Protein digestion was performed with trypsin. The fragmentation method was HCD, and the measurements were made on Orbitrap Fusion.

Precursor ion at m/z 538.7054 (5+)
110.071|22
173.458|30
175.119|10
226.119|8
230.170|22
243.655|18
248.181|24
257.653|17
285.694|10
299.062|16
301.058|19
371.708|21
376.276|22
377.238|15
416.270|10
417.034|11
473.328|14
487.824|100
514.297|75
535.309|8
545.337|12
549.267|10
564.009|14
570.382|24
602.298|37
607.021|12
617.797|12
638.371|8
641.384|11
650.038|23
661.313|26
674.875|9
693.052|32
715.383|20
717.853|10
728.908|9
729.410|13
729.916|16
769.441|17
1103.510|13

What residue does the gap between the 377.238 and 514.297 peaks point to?
The distance between the peaks is 137.059, which fits the residue mass of histidine (H), 137.059.

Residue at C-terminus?
K, that is, lysine.

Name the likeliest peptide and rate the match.
(+229.16)-FHVEEEGK(+229.16)GQ(+0.98)DPSGK(+229.16)K(+229.16) 0.95

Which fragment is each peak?
- 376.276: y1
- 487.824: y5++
- 545.337: y6++
- 638.371: y8++
- 564.009: y10+++
- 607.021: y11+++
- 650.038: y12+++
- 693.052: y13+++
- 377.238: b1
- 514.297: b2
- 257.653: b2++
- 371.708: b4++
- 110.071: immonium H
- 230.170: whole tag

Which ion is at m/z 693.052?
At m/z 693.052: y13+++, corresponding to the last 13 residues (EEEGKGQDPSGKK), charge 3+.

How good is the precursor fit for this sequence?
Taking 538.7052 as the calculated m/z, the error equals +0.4 ppm.